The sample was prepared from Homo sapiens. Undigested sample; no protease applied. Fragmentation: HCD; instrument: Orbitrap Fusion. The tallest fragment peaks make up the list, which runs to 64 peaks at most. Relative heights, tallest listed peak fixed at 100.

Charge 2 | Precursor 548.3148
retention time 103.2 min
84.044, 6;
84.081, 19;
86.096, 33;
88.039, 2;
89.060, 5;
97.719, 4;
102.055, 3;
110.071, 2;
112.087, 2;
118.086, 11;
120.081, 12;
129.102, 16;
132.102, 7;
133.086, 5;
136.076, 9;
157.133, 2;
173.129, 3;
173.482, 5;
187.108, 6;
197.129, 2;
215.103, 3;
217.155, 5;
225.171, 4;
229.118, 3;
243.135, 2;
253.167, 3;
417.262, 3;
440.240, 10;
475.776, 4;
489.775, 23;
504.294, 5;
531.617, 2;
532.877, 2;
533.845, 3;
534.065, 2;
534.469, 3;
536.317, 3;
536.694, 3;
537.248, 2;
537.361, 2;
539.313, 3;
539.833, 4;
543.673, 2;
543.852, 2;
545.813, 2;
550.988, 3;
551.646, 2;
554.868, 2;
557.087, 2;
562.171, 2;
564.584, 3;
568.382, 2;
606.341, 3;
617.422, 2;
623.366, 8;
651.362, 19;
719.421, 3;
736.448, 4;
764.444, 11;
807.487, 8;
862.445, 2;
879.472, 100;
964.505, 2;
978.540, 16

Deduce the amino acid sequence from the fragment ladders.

Given a precursor m/z of 548.3148 and a charge of 2+, the neutral mass equals 1094.615 Da.

The b-ion series, read from the N-terminus, with a start of 1.007 (one proton):
b 417.262: +416.255 = a stretch that the mass alone does not identify
b 504.294: +87.032 = S
b 651.362: +147.068 = F
b 764.444: +113.082 = L/I
b 879.472: +115.028 = D
b 978.540: +99.068 = V
Between the last b ion and the whole peptide (MH+ - H2O): 99.07 = V

These singly charged ions give only part of the sequence: [gap 416.255]SFLDVV. Mass does not tell L from I, so L stands for either.

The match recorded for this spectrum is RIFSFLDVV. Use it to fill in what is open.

The gap of 416.255 is RIF, calculated 416.254.
Calculated mass 1094.612 Da; observed 1094.615 Da.

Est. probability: 99%
Annotation: 118.09 = y1, 217.16 = y2, 417.26 = b3, 504.29 = b4, 651.36 = b5, 764.44 = b6, 879.47 = b7, 440.24 = b7^2, 978.54 = b8, 489.78 = b8^2, 253.17 = b2-NH3, 862.45 = b7-NH3, 623.37 = a5, 736.45 = a6, 539.31 = parent-H2O^2, 187.11 = DV-CO internal, 215.10 = DV internal, 229.12 = LD internal, 86.10 = imm L/I, 88.04 = imm D, 112.09 = imm R-NH3, 120.08 = imm F